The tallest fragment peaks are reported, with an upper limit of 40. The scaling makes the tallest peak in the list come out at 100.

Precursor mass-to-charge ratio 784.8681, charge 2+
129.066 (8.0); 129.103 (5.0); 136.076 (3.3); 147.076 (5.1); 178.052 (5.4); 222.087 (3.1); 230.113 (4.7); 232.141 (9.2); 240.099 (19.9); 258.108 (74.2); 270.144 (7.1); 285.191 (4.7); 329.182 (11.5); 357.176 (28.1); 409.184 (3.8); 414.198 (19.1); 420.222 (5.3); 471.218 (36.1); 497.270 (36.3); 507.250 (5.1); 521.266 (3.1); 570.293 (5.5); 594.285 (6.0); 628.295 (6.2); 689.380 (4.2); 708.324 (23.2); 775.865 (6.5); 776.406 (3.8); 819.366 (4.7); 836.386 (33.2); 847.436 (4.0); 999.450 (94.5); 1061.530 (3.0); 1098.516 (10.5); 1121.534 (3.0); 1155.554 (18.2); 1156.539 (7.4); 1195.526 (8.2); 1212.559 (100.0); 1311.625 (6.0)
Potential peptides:
1. (+27.99)-TQVGGVYQNSSSTGR	fairly confident, 90%
Modifications: formylation on the N-terminus
Chemical formula: C63H101N21O26
Calculated monoisotopic mass: 1567.7227 Da
Precursor mass error: -0.6 ppm
Explained intensity: 84%
Cleavages seen: 11 of 14
Protein's organism: Flavobacterium johnsoniae
Observed mass: 1567.722 Da
Peak labels:
136.076: imm(Y)
230.113: a2
232.141: y2
240.099: b2-H2O
258.108: b2
329.182: a3
357.176: b3
414.198: b4
420.222: y4
471.218: b5
507.250: y5
570.293: b6
594.285: y6
708.324: y7
775.865: precursor-H2O^2
819.366: y8-NH3
836.386: y8
999.450: y9
1098.516: y10
1155.554: y11
1156.539: y11 isotope
1195.526: y12-NH3
1212.559: y12
1311.625: y13

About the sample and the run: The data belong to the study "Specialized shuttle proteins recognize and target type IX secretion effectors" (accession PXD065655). In terms of species, the sample is from Flavobacterium johnsoniae. The sample: strain: CJ1827 (streptomycin-resistant derivative of ATCC 17061); material: cell lysate; medium: Casitone Yeast Extract (CYE); extract: anti-GFP co-immunoprecipitation after DSSO cross-linking. Digestion was done with trypsin. MS used: Q Exactive Plus. Fragment peaks have been charge-reduced to 1+ wherever their charge could be determined.